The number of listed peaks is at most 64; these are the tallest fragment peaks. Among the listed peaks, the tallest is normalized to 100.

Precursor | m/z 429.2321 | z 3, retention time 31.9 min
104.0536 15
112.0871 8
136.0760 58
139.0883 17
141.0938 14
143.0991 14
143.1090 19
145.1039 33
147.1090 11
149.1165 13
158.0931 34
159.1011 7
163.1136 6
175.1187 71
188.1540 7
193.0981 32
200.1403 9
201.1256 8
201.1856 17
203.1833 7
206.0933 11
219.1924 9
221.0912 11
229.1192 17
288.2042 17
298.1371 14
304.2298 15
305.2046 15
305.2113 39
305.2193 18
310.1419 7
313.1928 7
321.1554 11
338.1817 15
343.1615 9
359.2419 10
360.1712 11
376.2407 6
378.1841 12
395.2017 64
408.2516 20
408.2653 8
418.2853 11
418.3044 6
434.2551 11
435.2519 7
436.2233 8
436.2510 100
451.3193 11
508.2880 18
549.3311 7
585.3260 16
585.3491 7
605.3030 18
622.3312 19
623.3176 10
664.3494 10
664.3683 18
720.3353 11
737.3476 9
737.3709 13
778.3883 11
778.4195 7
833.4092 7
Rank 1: (+304.21)-MLDNLGYR - confident, 99%
Molecular formula: C49[13C]7H92N15[15N]O16S; Bonds covered: 7 of 7; Neutral mass: 1284.674 Da; Residues the ladder does not order: none
Fragment matches:
| m/z | ion |
|---|---|
| 436.2510 | b1 |
| 175.1187 | y1 |
| 395.2017 | y3 |
| 136.0760 | Y immonium |
| 305.2113 | cleaved tag |
| 158.0931 | y1-NH3 |
| 193.0981 | internal GY-CO |
| 408.2516 | a1 |
| 622.3312 | y5 |
| 664.3683 | b3 |
| 605.3030 | y5-NH3 |
| 508.2880 | y4 |
| 229.1192 | internal LD |
| 338.1817 | y2 |
| 104.0536 | M immonium |
| 378.1841 | y3-NH3 |
| 720.3353 | y6-NH3 |
| 221.0912 | internal GY |
| 321.1554 | y2-NH3 |
| 360.1712 | y6-H2O^2 |
| 343.1615 | internal LDN |
| 737.3476 | y6 |
| 112.0871 | R-NH3 immonium |
| 549.3311 | b2 |
| 778.4195 | b4 |
| 833.4092 | y7-NH3 |

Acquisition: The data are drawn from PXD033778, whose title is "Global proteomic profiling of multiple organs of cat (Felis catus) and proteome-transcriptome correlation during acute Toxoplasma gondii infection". Organism(s): Felis catus. Sample details: time: 7 days post-infection. The peptides come from proteins digested with trypsin. The instrument was TripleTOF 5600.